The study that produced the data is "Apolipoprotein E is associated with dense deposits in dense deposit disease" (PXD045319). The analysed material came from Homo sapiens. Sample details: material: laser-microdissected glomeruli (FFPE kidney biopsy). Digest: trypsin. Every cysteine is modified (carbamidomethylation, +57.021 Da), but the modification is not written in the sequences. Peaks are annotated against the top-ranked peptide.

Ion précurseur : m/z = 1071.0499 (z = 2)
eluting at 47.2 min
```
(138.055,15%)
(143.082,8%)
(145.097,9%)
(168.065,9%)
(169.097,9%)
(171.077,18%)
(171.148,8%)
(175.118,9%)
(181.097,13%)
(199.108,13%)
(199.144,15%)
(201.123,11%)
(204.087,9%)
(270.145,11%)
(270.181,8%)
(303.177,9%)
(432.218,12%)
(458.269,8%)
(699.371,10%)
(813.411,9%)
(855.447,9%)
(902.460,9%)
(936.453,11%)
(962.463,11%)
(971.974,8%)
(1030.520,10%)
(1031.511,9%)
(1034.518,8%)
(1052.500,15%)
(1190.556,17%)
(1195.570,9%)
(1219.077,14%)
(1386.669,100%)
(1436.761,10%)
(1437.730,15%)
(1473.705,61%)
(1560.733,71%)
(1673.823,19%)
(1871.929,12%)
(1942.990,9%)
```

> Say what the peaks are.
internal AP: 169.097
a2: 171.148
y1: 175.118
internal PT-H2O: 181.097
internal PT: 199.108
b2: 199.144
internal IS: 201.123
internal APT: 270.145
b3: 270.181
y3: 303.177
y4: 432.218
y8: 902.460
y17 2+: 936.453
y18 2+: 971.974
y9: 1030.520
y10: 1190.556
y12: 1386.669
y13: 1473.705
y14: 1560.733
y15: 1673.823
y17: 1871.929
y18: 1942.990

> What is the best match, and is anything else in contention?
VVAPTISSPVCQEQ(deam)LVEAGR
Confidence: probable, 90%

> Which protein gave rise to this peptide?
Talin-1 (TLN1, Q9Y490), residues 722 to 741.

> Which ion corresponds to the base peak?
m/z 1386.669, ion y12, the last 12 residues (PVCQEQLVEAGR), charge 1+.

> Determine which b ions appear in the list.
b2 and b3.